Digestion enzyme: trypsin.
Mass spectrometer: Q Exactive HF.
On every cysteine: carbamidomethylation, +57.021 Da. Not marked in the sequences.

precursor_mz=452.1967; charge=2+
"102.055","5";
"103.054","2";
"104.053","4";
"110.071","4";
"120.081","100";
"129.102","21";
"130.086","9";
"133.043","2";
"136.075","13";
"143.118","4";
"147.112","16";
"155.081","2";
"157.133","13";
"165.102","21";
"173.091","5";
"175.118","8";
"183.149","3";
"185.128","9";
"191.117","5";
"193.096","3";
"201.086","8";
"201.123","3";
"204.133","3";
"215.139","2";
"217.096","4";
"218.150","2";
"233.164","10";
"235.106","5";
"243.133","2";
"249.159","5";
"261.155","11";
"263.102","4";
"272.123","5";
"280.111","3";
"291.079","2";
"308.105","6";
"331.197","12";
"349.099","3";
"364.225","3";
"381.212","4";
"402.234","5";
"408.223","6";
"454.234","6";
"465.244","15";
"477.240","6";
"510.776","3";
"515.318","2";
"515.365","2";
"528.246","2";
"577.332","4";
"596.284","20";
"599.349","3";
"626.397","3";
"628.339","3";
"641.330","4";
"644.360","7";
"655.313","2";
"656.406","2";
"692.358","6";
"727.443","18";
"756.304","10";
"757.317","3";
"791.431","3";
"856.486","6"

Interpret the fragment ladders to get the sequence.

The uncharged mass of the precursor at m/z 452.1967 (2+) is 902.379 Da.

Take water plus a proton (19.018) as the start and read the y series from the C-terminus:
y1 147.112: +128.094 = K
y2 204.133: +57.021 = G
y3 261.155: +57.022 = G
y4 408.223: +147.068 = F
y5 465.244: +57.021 = G
y6 596.284: +131.040 = M
Going from the last y ion to the whole peptide (MH+): 307.10 = a mass that would fit C(+57.02) + F

What the steps support is <307.10>MGFGGK; they leave the rest open.

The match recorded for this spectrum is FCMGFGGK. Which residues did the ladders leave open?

Gap 307.10 -> FC[+57.0215] (307.099)
The whole peptide comes to 902.378 Da, against 902.379 measured.

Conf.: secure, 99%
Interpreted peaks: 147.112 is y1, 204.133 is y2, 261.155 is y3, 408.223 is y4, 465.244 is y5, 596.284 is y6, 308.105 is b2, 129.102 is y1-H2O, 130.086 is y1-NH3, 280.111 is a2, 349.099 is int CMG, 104.053 is Imm-M, 120.081 is Imm-F, 133.043 is Imm-C(cam)